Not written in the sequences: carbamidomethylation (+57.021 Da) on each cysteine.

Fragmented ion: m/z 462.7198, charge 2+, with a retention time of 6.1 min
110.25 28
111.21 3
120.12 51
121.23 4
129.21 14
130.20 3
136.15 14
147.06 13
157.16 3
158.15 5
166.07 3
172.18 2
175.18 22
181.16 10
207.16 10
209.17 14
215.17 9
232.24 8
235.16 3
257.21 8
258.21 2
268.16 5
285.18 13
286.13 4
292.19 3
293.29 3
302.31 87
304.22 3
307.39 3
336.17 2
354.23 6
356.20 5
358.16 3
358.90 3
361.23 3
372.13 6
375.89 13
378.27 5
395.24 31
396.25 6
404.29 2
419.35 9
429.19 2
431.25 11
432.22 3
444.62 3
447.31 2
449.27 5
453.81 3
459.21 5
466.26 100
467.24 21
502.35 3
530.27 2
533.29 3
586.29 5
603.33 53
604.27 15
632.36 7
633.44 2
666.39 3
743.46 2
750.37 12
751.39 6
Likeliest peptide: SSFHAYGR
Confidence: 99%
Modified residues: none; Precursor mass error: +0.1 ppm; Share of listed intensity explained: 74%; Bonds covered: 5 of 7; Precursor neutral mass: 923.425 Da
Explained peaks: 110.25 (imm H), 120.12 (imm F), 136.15 (imm Y), 147.06 (a2), 175.18 (y1 or b2), 215.17 (y2-NH3), 232.24 (y2), 302.31 (y5++), 304.22 (b3-H2O), 375.89 (y6++ or b7++), 378.27 (y3-NH3), 395.24 (y3), 396.25 (y3 isotope), 419.35 (y7++), 431.25 (a4), 449.27 (y4-NH3), 459.21 (b4), 466.26 (y4), 467.24 (y4 isotope), 530.27 (b5), 586.29 (y5-NH3), 603.33 (y5), 604.27 (y5 isotope), 750.37 (y6 or b7)

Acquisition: The sample comes from Escherichia coli. Experimental condition: material: cell pellet; medium: Mueller-Hinton II broth; time: overnight culture. Digestion was done with trypsin. Acquisition: HCD on Orbitrap Fusion Lumos. Fragments were measured at unit resolution, so match them within 0.5 m/z.